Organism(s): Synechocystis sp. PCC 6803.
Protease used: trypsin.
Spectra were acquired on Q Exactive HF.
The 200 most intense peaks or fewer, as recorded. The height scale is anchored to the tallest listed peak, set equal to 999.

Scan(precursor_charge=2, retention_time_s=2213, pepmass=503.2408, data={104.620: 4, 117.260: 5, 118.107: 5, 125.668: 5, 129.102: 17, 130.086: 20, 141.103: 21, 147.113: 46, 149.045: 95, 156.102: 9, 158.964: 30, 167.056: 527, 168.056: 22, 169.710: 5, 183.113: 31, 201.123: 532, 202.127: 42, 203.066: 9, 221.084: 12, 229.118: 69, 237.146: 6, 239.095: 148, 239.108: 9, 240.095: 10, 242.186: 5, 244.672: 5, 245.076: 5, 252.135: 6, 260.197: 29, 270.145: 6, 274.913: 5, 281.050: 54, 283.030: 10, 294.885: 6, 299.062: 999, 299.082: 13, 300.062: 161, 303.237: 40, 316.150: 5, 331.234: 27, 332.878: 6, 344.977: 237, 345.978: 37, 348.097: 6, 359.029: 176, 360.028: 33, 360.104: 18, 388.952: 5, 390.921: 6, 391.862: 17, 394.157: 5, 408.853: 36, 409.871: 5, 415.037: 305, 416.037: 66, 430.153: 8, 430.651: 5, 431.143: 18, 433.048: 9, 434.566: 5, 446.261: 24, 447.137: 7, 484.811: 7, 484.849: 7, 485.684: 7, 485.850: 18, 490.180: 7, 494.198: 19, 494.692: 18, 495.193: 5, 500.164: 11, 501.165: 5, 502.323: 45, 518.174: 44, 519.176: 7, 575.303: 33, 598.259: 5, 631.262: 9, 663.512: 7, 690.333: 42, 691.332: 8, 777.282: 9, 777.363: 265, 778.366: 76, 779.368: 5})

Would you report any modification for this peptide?
The answer is no.

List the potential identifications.
DLSDEDALK (99%)

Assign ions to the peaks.
129.102 [y1-H2O]; 130.086 [y1-NH3]; 147.113 [y1]; 201.123 [a2]; 202.127 [a2 isotope]; 229.118 [b2]; 242.186 [y2-H2O]; 260.197 [y2]; 316.150 [b3]; 331.234 [y3]; 360.104 [DED internal]; 431.143 [DEDA internal]; 446.261 [y4]; 447.137 [SDED internal]; 575.303 [y5]; 690.333 [y6]; 691.332 [y6 isotope]; 777.363 [y7]; 778.366 [y7 isotope]; 779.368 [y7 2nd isotope]

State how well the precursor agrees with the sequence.
Error in ppm: +0.8 (calculated m/z 503.2404).

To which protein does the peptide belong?
Small ribosomal subunit protein uS13 (rpsM, P73299), residues 47 to 55.

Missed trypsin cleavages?
None.